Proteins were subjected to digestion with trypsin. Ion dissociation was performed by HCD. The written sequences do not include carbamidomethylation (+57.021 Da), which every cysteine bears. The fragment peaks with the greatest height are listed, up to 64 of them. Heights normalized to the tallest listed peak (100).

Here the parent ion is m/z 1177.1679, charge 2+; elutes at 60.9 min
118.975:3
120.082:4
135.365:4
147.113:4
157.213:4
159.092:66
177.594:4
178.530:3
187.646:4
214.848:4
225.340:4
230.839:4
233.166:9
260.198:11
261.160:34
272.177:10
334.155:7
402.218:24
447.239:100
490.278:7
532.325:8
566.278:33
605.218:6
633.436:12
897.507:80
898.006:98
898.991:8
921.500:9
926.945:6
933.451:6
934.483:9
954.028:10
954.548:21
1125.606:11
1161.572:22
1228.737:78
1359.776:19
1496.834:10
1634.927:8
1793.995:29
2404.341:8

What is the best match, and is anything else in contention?
IFWIPLSHMPAALQDFLLLK
Certainty: 0.99

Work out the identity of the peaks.
imm F 120.082
y1 147.113
imm W 159.092
a2 233.166
y2 260.198
b2 261.160
int. FW 334.155
b3 447.239
int. PLSHM 566.278
y5 633.436
y16++ 897.507
y16++ iso1 898.006
b16++ 934.483
b9 1125.606
y11 1228.737
y12 1359.776
y13 1496.834
y16 1793.995

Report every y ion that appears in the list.
y1, y2, y5, y11, y12, y13 and y16.

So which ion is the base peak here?
m/z 447.239 is assigned as b3, that is, the first 3 residues (IFW), charge 1+.

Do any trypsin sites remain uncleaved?
None.